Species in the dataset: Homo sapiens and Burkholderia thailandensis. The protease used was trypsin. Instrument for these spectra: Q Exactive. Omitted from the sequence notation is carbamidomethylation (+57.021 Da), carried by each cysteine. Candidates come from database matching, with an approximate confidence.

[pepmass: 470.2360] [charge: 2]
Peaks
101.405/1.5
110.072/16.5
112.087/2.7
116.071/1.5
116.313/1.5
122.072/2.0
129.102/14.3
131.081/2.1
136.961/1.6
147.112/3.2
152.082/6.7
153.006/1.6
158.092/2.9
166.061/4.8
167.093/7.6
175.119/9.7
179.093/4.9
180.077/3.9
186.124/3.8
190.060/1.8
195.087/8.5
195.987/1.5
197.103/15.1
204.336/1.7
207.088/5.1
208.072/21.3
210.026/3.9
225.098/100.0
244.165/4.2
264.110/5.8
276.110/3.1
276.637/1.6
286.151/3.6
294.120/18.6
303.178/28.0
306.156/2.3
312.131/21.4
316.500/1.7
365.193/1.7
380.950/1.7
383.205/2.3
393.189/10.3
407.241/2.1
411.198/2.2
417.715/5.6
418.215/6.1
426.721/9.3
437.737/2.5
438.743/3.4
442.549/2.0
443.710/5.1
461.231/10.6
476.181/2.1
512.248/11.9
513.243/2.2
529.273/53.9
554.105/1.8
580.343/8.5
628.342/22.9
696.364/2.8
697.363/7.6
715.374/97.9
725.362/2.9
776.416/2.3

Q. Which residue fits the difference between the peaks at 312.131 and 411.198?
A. It works out to 99.067, which fits valine (V) (residue mass 99.068).

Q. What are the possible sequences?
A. SHSVPEQR
Certainty: very high
Alternative assignments: none

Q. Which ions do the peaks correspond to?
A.
ion	m/z
y1+ +R	175.119
y2+ +Q	303.178
y4+ +PE	529.273
y5+ +V	628.342
y6+ +S	715.374
y7++ +H	426.721
b2+ +SH	225.098
b3+ +S	312.131
b4+ +V	411.198
y1-NH3+	158.092
y2-NH3+	286.151
y4-NH3+	512.248
y6-H2O+	697.363
y7-H2O++	417.715
b2-H2O+	207.088
b3-H2O+	294.120
b4-H2O+	393.189
a2+	197.103
a4+	383.205
p-H2O++	461.231
imm H	110.072
imm R-NH3	112.087